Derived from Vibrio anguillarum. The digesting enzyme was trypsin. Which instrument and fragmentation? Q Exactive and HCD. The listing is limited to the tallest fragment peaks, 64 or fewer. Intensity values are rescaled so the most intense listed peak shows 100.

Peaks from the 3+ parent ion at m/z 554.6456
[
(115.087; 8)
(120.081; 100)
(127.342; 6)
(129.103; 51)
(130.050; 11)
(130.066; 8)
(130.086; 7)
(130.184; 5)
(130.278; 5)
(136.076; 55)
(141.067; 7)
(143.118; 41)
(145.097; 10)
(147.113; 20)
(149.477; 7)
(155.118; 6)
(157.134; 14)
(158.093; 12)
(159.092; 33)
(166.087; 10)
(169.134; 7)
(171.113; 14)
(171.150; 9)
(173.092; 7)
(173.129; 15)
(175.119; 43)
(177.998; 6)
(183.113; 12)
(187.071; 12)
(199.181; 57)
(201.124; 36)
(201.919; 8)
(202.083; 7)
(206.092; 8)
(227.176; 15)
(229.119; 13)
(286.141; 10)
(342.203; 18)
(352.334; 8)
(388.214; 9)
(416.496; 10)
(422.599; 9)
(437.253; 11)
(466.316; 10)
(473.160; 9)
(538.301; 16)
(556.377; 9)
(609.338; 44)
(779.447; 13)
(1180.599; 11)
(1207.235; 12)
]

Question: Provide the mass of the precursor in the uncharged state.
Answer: 1660.915 Da, the result of (m/z minus 1.00728) times 3.

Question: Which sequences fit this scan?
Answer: LIDLGEEIGLATVYR - 0.99

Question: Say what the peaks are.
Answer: 136.076 = Imm-Y; 158.093 = y1-NH3; 175.119 = y1; 199.181 = a2; 227.176 = b2; 286.141 = int DLG; 342.203 = b3; 437.253 = y3; 538.301 = y4; 609.338 = y5; 779.447 = y7

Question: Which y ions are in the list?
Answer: y1, y3, y4, y5 and y7.

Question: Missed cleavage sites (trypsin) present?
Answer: The peptide contains none.

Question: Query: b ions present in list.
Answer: b2 and b3.